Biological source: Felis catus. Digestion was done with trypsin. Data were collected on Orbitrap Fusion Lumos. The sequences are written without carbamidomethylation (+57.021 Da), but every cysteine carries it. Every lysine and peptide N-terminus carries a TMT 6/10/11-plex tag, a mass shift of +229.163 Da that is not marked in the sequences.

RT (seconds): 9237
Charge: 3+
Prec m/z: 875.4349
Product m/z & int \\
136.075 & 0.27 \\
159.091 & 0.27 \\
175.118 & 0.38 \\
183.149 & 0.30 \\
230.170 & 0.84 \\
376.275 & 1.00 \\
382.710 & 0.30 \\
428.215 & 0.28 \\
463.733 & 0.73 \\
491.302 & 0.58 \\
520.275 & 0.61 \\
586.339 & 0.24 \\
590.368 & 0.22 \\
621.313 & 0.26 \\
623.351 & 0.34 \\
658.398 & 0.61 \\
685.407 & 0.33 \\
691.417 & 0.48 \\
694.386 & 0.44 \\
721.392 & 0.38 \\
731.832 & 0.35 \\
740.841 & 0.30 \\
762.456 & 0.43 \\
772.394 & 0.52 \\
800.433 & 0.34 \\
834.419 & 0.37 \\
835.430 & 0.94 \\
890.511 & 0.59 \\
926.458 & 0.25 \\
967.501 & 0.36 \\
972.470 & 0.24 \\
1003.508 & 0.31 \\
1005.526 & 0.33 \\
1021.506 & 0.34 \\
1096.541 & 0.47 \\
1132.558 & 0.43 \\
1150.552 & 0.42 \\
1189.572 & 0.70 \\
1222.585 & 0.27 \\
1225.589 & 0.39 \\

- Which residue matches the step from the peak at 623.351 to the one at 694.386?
  The gap equals 71.035 and corresponds to alanine (A), which has a residue mass of 71.037.

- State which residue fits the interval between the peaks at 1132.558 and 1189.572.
  Here the gap is 57.014, a match for glycine (G) with its residue mass of 57.021.

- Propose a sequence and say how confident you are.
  {"LSLDSEEEGPLEECLAYLTAR": "99%"}

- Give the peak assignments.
  136.075: imm. Y
175.118: y1
230.170: tag ion
623.351: y5
658.398: b4
694.386: y6
967.501: y8
1003.508: b7
1096.541: y9
1132.558: b8
1189.572: b9
1225.589: y10
Another precursor seems to contribute: FCALNWEDQSVAVLATVDK, 3+, precursor 875.47. Ions: y1 376.275, y2 491.302, y3 590.368, y4 691.417, b4 721.392, y5 762.456, b5 835.430, b6 1021.506, b7 1150.552